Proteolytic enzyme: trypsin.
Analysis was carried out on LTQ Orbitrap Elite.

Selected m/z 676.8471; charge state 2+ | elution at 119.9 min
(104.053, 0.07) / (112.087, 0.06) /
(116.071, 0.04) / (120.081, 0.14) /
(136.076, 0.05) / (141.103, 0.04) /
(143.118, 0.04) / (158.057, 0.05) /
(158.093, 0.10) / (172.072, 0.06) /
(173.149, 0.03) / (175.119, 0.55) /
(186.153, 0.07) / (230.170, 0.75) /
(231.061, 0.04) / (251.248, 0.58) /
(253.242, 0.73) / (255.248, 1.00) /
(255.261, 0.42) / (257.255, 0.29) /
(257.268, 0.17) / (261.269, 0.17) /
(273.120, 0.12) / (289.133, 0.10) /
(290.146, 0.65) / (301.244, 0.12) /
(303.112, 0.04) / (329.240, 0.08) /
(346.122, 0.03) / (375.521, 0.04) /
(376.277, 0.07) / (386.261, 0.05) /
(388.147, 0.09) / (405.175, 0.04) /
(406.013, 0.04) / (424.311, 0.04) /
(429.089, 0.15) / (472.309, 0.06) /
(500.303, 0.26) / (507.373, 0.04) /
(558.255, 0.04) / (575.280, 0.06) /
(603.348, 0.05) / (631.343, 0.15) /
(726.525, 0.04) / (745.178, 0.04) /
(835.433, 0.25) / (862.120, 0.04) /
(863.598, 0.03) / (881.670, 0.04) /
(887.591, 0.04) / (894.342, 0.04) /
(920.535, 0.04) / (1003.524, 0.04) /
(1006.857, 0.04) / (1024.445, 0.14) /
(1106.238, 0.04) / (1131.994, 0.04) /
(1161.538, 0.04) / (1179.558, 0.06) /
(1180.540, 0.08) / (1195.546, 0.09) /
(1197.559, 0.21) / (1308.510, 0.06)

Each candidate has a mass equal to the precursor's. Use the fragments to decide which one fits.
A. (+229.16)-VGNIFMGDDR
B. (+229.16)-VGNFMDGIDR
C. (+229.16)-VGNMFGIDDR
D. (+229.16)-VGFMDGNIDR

C
Matched ions (b and y): 7 for A, 7 for B, 10 for C and 5 for D.

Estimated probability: 99%
Peak identities: immonium M 104.053; immonium R-NH3 112.087; immonium F 120.081; y1-NH3 158.093; y1 175.119; tag ion 230.170; y2-NH3 273.120; y2 290.146; a1 301.244; internal GNM 303.112; b1 329.240; b2 386.261; y3-NH3 388.147; y3 405.175; a3 472.309; b3 500.303; y5-NH3 558.255; y5 575.280; a4 603.348; b4 631.343; b6 835.433; y9 1024.445; b9-NH3 1161.538